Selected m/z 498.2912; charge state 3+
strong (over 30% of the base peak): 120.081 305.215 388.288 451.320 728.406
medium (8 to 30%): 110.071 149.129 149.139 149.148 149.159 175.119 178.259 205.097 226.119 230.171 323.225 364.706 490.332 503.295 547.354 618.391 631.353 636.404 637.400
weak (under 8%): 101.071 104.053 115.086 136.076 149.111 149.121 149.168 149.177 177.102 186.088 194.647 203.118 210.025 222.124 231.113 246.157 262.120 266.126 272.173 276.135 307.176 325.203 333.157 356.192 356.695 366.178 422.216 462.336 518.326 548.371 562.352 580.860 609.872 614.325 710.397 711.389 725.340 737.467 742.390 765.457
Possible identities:
#1 GAFGK[+304.2071]PQGTVAR (0.99)
Molecular formula: C60[13C]7H110N18[15N]2O18; Precursor mass error: +2.4 ppm; Bond coverage: 7 of 11; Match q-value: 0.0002; Stretches of unproven order: G1-F3, G8-V10
Explained peaks: y1 = 175.12 | y2 = 246.16 | y5 = 503.30 | y6 = 631.35 | y7 = 728.41 | y7^2 = 364.71 | y8^2 = 580.86 | b3 = 276.14 | b4 = 333.16 | b5 = 765.46 | y6-17 = 614.33 | y6-18^2 = 307.18 | y7-18 = 710.40 | y7-17^2 = 356.19 | a2 = 101.07 | a5 = 737.47 | int FGK[+304.2071] = 637.40 | Imm-F = 120.08 | intact tag = 305.22

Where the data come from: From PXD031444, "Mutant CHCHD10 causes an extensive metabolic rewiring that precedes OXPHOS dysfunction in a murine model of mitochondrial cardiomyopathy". The sample material stems from Mus musculus. Proteins were cut into peptides with trypsin. Run on Orbitrap Fusion Lumos, fragmented with HCD.